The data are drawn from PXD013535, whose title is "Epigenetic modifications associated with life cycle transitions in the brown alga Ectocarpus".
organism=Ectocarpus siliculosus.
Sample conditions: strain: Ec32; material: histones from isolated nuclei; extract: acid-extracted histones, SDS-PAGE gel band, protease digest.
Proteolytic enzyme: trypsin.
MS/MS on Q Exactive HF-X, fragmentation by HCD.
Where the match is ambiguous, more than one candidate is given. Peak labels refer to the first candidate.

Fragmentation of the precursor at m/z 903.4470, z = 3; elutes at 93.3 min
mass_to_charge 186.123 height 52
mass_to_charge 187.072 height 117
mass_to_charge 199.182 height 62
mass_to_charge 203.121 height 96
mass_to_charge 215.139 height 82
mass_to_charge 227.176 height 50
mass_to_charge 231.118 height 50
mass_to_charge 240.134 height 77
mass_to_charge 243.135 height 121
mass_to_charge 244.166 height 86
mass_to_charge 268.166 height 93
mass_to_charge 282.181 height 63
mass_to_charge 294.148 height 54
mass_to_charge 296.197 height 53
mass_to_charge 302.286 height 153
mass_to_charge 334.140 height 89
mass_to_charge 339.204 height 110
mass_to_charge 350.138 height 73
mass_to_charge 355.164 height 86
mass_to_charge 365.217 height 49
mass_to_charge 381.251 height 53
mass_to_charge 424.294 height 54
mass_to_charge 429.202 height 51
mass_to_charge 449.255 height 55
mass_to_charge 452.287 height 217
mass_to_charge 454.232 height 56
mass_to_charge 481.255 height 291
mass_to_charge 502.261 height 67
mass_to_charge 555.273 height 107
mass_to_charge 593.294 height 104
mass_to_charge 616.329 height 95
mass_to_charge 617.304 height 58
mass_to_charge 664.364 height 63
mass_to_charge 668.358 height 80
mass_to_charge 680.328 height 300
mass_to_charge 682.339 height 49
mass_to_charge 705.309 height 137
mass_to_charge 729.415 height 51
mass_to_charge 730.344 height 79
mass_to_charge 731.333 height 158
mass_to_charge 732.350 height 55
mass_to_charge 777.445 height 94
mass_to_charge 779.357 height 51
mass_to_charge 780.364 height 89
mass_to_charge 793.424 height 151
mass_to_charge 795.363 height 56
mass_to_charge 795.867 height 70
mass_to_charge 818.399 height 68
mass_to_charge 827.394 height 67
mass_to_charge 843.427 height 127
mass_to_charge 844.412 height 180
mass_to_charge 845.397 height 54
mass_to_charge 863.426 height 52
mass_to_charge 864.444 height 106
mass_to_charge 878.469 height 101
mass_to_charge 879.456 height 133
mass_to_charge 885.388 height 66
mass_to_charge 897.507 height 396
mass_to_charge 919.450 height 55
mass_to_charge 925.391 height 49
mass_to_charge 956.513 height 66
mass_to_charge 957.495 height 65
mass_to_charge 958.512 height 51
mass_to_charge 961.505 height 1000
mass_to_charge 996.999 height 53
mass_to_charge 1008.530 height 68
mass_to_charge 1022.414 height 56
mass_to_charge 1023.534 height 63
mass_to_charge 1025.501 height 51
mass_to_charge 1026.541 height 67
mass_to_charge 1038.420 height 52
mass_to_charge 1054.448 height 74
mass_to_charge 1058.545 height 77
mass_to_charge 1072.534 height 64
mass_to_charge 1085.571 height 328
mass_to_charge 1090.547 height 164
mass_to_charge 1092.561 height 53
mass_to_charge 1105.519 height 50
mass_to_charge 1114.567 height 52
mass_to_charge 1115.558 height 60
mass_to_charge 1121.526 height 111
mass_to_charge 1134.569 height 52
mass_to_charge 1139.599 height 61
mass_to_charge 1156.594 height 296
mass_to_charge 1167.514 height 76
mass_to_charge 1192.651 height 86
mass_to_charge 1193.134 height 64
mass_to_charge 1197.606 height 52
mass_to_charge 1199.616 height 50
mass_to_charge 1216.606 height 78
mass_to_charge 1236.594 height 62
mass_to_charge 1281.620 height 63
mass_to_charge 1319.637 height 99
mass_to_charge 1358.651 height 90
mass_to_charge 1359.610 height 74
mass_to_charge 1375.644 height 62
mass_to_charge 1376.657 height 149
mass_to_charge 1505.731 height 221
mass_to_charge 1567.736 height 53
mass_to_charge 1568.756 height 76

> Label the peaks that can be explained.
y2 +M[Oxidation]K = 294.15; y5 +GEI = 593.29; y6 +S = 680.33; y7 +I = 793.42; y8 +A = 864.44; y9 +P = 961.51; y9++ = 481.26; y10 +E = 1090.55; b3 +APA = 240.13; b4 +V = 339.20; b5 +L = 452.29; b7 +PD = 664.36; b8 +L = 777.45; b11 +TYD = 1156.59; b12 +Y = 1319.64; b13 +G = 1376.66; b14 +E = 1505.73; y6-CH4SO = 616.33; y7-CH4SO = 729.42; y9-CH4SO = 897.51; y9-CH4SO++ = 449.26; y10-CH4SO = 1026.54; y10-H2O = 1072.53; b10-H2O = 1023.53; b13-H2O = 1358.65; a5 = 424.29; int(PAV) = 268.17; int(PAI) = 282.18; int(PAVL) = 381.25; int(PAISGE) = 555.27; int(PDLTYD) = 705.31

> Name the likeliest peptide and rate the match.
{"APAVLPDLTYDYGELEPAISGEIM[Oxidation]K": "99%"}

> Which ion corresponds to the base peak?
m/z 961.505 is labelled y9, which refers to the last 9 residues (PAISGEIMK), charge 1+.

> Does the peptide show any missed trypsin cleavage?
Zero missed sites.